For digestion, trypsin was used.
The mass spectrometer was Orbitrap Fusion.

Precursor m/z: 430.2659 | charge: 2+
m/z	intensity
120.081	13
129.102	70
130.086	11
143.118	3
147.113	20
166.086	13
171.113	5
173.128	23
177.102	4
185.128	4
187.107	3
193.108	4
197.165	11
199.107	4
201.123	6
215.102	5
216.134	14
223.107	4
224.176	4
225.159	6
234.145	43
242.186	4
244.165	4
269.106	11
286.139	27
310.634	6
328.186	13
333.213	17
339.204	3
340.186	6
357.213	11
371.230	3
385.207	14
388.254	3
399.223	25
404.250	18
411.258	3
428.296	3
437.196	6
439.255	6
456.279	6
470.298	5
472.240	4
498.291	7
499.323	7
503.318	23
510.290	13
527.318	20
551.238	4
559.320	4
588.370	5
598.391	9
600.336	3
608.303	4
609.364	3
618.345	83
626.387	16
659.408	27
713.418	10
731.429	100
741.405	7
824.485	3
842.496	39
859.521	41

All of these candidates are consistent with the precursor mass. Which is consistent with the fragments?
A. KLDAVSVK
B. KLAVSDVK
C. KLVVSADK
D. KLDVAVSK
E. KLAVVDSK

D fits best.

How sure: confident, 99%
Ions assigned:
129.102,y1-H2O
130.086,y1-NH3
143.118,internal VA-CO
147.113,y1
171.113,internal VA
187.107,internal VS
215.102,internal DV
216.134,y2-H2O
224.176,b2-H2O
225.159,b2-NH3
234.145,y2
242.186,b2
286.139,internal DVA
328.186,internal LDV
333.213,y3
339.204,b3-H2O
340.186,b3-NH3
357.213,b3
385.207,internal DVAV
399.223,internal LDVA
404.250,y4
439.255,b4-NH3
456.279,b4
499.323,a5
503.318,y5
510.290,b5-NH3
527.318,b5
598.391,a6
600.336,y6-H2O
609.364,b6-NH3
618.345,y6
626.387,b6
713.418,b7
731.429,y7
859.521,prec